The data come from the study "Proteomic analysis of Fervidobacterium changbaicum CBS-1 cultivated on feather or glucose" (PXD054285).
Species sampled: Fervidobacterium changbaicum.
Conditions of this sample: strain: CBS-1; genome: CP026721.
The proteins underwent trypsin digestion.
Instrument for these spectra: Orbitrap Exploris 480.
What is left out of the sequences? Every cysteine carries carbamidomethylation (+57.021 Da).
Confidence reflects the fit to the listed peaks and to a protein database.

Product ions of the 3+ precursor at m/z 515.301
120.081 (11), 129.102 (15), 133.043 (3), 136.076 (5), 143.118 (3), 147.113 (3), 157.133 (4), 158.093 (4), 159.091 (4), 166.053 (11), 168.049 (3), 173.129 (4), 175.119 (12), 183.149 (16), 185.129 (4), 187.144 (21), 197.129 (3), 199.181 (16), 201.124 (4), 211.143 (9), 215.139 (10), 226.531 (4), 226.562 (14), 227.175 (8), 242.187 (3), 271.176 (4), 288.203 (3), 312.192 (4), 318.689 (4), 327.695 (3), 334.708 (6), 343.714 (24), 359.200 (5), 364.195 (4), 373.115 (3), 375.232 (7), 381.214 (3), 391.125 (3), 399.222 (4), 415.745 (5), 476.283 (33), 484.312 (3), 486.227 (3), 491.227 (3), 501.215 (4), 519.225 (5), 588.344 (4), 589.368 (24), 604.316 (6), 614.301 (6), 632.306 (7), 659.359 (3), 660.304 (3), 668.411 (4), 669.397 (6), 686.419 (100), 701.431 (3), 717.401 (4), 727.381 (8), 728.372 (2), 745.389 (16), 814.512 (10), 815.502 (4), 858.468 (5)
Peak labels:
imm C(cam) 133.043
y1-17 158.093
internal-SI-28 173.129
y1 175.119
internal-LP-28 183.149
internal-TL-28 187.144
internal-TL-18 197.129
a2 199.181
internal-SI 201.124
internal-LP 211.143
internal-TL 215.139
b2 227.175
internal-LK 242.187
y2-17 271.176
y2 288.203
internal-TLP 312.192
y6-18^2 334.708
y6^2 343.714
b6-18^2 364.195
internal-ECT-18 373.115
y3 375.232
internal-ECT 391.125
internal-PLTS 399.222
y4 476.283
b4 484.312
internal-KECT 519.225
y5 589.368
y11^2 659.359
y6-18 668.411
y6-17 669.397
y6 686.419
a6 717.401
b6-18 727.381
b6-17 728.372
b6 745.389
b7 858.468
Suggested sequence: ILKECTLPLTSIR
Confidence: 99%
PTMs: only the fixed ones; Elemental formula: C68H122N18O20S; From protein: CoA transferase subunit B (CBS1_00050, A0AAE5XDL9); Neutral mass: 1542.881 Da